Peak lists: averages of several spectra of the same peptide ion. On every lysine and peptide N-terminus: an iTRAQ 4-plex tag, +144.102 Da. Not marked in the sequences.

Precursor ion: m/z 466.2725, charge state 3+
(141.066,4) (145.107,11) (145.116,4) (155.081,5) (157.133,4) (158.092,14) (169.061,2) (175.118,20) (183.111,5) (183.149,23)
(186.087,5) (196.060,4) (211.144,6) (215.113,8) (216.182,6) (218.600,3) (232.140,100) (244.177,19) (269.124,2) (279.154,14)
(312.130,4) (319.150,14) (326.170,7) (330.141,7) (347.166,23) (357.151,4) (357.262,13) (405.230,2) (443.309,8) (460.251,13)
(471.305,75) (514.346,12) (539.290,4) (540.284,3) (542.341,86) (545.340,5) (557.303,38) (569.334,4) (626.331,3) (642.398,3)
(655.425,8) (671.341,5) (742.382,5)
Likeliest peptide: VINALANPIDGR
ID confidence: 99%
Calculated mass: 1395.7956 Da
Protein's organism: Arabidopsis thaliana
Assignments:
cleaved tag 145.107
y1-NH3 158.092
y1 175.118
internal PI-CO 183.149
internal NA 186.087
internal PI 211.144
y2-NH3 215.113
a1 216.182
y2 232.140
b1 244.177
y5 2+ 279.154
internal PID 326.170
y3-NH3 330.141
y3 347.166
b2 357.262
a3 443.309
y4 460.251
b3 471.305
a4 514.346
y5-H2O 539.290
b4 542.341
y5 557.303
b5 655.425
y6 671.341
y7 742.382

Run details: The biological material was derived from Arabidopsis thaliana. Peptides were fragmented with HCD.